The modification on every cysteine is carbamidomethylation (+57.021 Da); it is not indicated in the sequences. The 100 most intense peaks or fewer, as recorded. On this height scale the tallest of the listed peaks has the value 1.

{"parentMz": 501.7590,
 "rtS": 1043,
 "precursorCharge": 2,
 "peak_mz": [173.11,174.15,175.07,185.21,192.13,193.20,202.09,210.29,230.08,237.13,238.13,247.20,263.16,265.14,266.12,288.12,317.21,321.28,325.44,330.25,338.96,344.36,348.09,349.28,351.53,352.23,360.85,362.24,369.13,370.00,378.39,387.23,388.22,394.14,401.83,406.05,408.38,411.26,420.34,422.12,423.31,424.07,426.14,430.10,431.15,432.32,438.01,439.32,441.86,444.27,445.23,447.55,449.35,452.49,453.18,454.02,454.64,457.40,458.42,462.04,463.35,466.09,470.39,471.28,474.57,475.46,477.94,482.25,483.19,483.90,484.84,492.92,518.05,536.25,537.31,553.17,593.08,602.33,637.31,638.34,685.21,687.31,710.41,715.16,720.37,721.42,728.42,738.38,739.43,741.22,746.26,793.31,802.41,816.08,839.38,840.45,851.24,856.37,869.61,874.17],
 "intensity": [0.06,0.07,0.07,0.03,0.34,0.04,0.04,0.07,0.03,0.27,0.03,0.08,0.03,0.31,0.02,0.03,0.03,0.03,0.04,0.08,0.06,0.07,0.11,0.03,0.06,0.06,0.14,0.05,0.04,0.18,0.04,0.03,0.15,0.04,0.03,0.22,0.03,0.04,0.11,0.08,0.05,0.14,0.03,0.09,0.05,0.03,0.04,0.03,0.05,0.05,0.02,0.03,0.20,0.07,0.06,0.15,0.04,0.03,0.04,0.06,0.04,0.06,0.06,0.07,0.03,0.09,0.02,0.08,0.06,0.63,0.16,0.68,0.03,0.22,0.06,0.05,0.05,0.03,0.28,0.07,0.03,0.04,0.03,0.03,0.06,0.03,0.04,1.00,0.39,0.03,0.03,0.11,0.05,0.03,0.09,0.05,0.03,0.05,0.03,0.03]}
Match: YTTTSSSKK
Match confidence: high
Competing matches: -
Mods: none
Calculated monoisotopic mass: 1001.5029 Da
Mass error: +0.5 ppm
Cleavages seen: 6 of 8
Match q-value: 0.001
From protein: Keratin, type II cytoskeletal 6A (Krt6a, P50446)
Location: 541-549
Taxon: Mus musculus
Measured neutral mass: 1001.503 Da
Order not shown by the fragments: T4-S5, S7-K8
Fragment matches:
a2 237.13
b2-H2O 247.20
b2 265.14
b3-H2O 348.09
y7-H2O^2 360.85
y3 362.24
y7^2 370.00
y8^2 420.34
y4 449.35
parent-H2O^2 492.92
y5 or b5-H2O 536.25
y6 637.31
y6 M+1 638.34
y7-H2O 720.37
y7 738.38
y7 M+1 739.43
y8 839.38
y8 M+1 840.45
b8 856.37

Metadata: Source organism: Mus musculus. Recorded for this sample: treatment: pulsed SILAC heavy lysine diet. Enzyme: trypsin. The fragments were produced by CID. Fragment tolerance: 0.5 m/z.